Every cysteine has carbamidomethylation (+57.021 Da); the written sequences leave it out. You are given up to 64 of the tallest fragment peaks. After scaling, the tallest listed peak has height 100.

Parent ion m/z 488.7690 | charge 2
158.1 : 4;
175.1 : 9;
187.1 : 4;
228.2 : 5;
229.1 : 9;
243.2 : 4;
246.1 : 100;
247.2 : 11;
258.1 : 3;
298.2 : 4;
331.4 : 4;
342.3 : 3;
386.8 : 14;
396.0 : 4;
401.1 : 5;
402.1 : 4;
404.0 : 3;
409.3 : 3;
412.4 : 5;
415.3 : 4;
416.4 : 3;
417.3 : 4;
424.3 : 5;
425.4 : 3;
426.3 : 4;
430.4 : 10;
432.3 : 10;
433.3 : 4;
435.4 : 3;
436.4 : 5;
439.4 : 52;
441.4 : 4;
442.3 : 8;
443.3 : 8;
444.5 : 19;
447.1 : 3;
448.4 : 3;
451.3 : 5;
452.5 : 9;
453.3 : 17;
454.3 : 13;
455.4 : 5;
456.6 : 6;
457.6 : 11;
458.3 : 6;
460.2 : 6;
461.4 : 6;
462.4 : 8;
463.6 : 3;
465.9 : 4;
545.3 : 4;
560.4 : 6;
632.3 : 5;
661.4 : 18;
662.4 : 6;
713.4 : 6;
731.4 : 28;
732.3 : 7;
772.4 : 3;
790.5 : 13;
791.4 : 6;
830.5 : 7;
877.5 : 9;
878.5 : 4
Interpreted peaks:
246.1: y2 +VK
432.3: y4 +GE
560.4: y5 +K
661.4: y6 +T
790.5: y7 +E
877.5: y8 +S
439.4: y8^2
187.1: b2 +VS
417.3: b4 +ET
545.3: b5 +K
731.4: b7 +GE
830.5: b8 +V
228.2: y2-18
229.1: y2-17
415.3: y4-17
772.4: y7-18
386.8: y7-18^2
430.4: y8-18^2
298.2: b3-18
713.4: b7-18
662.4: y6 isotope
732.3: b7 isotope
791.4: y7 isotope
878.5: y8 isotope
Sequence: VSETKGEVK, 99%
Modified residues: none
Monoisotopic mass: 975.5237 Da
Error: -0.2 ppm
Bond coverage: 7 of 8
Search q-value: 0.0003
Protein: Uncharacterized protein (TCDM_00495, V5BBT3)
Residues: 7-15
Measured neutral mass: 975.523 Da

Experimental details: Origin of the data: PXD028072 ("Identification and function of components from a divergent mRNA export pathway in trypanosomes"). Organism(s): Trypanosoma cruzi Dm28c. Recorded for this sample: strain: Dm28c; genotype: wild type. Protein cleavage by trypsin. Spectra from LTQ Orbitrap XL ETD. Fragments were measured at unit resolution, so match them within 0.5 m/z.